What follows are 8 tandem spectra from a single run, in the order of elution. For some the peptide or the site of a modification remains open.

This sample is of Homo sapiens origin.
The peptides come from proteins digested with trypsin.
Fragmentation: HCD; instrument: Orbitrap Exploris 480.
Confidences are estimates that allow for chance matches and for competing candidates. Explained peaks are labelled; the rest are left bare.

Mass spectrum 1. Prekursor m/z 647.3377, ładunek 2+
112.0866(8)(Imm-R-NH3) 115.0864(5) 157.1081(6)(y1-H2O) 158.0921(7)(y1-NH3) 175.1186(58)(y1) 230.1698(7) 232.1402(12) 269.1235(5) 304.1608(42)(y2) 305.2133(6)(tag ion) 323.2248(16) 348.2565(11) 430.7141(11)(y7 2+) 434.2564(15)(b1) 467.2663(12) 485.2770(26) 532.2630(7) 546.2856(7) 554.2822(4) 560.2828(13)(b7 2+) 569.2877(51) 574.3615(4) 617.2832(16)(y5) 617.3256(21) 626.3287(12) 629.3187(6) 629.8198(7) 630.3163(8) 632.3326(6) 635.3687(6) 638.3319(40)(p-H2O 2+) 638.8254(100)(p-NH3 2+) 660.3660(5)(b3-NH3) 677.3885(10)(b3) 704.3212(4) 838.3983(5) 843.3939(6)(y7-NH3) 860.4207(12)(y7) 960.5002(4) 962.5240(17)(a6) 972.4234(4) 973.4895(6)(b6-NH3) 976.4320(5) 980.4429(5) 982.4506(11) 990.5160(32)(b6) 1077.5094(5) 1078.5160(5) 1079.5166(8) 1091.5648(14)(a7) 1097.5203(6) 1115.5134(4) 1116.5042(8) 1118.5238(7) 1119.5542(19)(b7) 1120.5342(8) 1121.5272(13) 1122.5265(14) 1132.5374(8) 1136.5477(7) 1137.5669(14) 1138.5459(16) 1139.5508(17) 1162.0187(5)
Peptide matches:
1) [+304.2071]-ESRPSEER (very low, 30%)

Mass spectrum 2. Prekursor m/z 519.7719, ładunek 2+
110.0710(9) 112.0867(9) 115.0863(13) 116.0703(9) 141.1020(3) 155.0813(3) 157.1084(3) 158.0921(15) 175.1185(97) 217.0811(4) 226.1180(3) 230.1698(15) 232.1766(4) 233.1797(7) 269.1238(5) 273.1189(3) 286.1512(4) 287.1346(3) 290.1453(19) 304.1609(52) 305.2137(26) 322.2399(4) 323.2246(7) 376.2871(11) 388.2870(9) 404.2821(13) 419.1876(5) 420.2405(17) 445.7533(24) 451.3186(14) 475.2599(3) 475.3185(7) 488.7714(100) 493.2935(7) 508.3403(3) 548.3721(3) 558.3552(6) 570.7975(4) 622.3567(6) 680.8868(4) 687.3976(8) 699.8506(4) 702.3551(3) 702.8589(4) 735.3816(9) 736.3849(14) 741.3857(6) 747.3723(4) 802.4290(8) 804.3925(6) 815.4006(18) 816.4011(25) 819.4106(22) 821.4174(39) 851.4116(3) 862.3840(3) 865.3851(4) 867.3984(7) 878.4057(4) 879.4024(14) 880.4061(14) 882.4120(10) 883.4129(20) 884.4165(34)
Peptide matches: unassigned

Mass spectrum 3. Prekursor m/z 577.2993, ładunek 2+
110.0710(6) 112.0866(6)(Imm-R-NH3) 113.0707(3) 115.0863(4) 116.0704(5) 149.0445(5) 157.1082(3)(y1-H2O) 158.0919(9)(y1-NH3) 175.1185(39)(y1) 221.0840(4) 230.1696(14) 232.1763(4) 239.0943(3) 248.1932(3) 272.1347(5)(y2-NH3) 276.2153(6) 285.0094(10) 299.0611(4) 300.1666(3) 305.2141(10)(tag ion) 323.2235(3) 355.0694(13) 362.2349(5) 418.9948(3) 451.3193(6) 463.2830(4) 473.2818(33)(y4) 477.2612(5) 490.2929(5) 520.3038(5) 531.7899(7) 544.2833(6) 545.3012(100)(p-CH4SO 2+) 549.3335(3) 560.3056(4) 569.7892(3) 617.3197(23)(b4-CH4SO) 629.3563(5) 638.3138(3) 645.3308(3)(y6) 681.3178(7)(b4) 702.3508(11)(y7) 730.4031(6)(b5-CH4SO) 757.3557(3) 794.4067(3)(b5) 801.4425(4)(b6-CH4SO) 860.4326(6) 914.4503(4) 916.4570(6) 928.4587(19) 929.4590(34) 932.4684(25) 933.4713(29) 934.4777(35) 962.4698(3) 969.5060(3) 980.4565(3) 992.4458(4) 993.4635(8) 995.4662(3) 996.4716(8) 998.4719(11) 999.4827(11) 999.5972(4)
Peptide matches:
1) [+304.2071]-M[+15.9949]GGDIANR (moderate, 80%)

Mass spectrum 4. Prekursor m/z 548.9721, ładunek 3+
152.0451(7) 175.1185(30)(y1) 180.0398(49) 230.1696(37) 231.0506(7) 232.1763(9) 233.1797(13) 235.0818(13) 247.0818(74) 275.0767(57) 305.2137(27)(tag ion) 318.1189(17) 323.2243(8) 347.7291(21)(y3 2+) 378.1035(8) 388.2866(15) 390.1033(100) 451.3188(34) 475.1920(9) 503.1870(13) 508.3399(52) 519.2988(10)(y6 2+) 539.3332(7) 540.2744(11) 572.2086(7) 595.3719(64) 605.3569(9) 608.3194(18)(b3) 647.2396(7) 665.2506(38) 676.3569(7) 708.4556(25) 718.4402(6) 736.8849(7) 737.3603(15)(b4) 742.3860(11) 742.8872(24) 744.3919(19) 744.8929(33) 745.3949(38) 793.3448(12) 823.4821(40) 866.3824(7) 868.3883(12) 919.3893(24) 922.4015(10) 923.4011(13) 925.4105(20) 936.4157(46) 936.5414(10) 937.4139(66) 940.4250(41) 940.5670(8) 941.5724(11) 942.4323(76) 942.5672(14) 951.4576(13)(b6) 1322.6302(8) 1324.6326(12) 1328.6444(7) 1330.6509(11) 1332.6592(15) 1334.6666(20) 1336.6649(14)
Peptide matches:
1) [+304.2071]-STDEVDSK[+304.2071]R (very low, 25%)

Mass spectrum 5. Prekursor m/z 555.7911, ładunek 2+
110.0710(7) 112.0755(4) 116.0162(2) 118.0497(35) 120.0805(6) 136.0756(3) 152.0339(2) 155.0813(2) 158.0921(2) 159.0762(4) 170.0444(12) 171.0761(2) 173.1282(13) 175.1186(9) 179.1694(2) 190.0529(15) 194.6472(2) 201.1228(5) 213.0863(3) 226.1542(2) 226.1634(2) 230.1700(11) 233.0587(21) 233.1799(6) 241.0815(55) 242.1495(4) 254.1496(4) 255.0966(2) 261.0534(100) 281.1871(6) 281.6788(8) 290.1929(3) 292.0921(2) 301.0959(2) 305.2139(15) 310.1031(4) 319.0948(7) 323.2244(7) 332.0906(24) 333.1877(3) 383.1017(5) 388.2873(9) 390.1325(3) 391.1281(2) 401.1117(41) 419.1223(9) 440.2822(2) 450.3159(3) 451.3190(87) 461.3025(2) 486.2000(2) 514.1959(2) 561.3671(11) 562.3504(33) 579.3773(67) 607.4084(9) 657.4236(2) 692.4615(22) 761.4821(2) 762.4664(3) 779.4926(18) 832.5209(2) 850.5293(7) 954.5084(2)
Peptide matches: no reliable match

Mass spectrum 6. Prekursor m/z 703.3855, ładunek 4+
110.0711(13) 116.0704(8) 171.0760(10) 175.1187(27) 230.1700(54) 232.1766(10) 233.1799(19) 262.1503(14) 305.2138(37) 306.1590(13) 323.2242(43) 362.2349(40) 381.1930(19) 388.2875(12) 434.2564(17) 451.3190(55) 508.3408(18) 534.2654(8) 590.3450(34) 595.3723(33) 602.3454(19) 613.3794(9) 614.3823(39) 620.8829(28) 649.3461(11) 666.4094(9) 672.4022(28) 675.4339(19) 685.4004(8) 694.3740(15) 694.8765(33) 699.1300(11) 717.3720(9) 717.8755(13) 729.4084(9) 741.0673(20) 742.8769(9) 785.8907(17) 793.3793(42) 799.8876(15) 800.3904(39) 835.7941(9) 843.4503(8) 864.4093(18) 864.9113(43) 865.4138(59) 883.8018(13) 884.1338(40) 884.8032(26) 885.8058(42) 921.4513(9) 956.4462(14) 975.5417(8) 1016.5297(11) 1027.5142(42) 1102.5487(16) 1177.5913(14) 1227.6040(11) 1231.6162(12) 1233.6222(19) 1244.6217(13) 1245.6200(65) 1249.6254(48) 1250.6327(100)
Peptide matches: unidentified

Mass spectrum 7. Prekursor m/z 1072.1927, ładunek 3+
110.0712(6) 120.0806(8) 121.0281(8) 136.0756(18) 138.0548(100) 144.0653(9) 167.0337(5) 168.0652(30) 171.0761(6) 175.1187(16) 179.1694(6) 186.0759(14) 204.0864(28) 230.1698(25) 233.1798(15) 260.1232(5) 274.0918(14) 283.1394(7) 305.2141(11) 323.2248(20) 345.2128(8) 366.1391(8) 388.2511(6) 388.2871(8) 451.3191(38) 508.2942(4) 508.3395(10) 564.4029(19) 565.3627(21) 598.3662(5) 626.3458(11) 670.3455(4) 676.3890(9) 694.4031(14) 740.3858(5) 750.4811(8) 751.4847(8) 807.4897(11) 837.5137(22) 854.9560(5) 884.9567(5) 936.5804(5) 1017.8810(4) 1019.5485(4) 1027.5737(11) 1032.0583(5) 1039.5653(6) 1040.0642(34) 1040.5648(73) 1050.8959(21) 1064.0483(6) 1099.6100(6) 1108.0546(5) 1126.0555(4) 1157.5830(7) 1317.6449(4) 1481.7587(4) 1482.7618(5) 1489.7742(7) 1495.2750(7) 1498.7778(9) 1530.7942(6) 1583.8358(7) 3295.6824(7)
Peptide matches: unassigned

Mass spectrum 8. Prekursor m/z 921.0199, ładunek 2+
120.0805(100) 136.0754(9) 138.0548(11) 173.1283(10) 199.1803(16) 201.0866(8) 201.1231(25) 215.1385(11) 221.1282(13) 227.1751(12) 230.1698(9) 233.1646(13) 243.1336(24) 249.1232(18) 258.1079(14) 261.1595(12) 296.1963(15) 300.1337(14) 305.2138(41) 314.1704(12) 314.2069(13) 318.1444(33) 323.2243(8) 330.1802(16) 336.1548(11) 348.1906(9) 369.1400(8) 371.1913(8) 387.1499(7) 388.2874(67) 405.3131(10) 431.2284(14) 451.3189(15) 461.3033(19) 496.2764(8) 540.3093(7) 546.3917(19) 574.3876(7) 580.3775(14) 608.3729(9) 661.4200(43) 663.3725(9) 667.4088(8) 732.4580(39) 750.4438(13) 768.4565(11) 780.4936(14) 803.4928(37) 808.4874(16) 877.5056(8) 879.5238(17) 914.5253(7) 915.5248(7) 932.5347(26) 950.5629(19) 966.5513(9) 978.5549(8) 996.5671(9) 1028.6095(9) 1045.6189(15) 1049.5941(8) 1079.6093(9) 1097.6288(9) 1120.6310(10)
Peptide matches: no reliable match